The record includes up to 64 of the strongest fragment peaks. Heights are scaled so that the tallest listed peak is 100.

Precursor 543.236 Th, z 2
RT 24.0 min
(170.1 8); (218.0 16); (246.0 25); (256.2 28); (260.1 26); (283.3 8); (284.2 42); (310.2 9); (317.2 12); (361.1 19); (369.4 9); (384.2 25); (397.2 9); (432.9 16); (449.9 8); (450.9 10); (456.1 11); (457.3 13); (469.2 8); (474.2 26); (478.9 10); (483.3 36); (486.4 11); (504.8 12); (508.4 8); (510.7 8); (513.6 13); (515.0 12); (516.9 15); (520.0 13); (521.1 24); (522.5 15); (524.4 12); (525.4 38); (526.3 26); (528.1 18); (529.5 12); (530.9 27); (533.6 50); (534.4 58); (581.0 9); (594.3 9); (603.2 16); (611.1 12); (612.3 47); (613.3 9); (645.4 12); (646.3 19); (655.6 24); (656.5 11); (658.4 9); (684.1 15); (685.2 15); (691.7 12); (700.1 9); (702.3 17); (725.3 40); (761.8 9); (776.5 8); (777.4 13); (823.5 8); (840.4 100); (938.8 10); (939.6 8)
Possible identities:
1. NMDLEVNNH (confidence 99%)
Modified residues: none
Elemental formula: C43H68N14O17S
Cleavages seen: 6 of 8
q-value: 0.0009
Protein: Translation initiation factor IF-2 (infB, P17889)
Measured neutral mass: 1084.457 Da
Order taken from the database: N7-H9
Ions assigned:
m/z 246.0: b2
m/z 361.1: b3
m/z 384.2: y3
m/z 474.2: b4
m/z 483.3: y4
m/z 486.4: y8++
m/z 534.4: p-H2O++
m/z 594.3: y5-H2O
m/z 603.2: b5
m/z 612.3: y5
m/z 613.3: y5 isotope
m/z 702.3: b6
m/z 725.3: y6
m/z 823.5: y7-NH3
m/z 840.4: y7

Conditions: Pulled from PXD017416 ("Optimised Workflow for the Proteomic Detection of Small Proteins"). The material is from Bacillus subtilis subsp. subtilis str. 168. Sample conditions: strain: 168 trp+; material: cells (intracellular proteins); extract: Lys-C digest; method: LTQ Orbitrap Elite, CID. Which fragmentation method? CID. Low-resolution MS/MS; allow 0.5 m/z on fragment masses.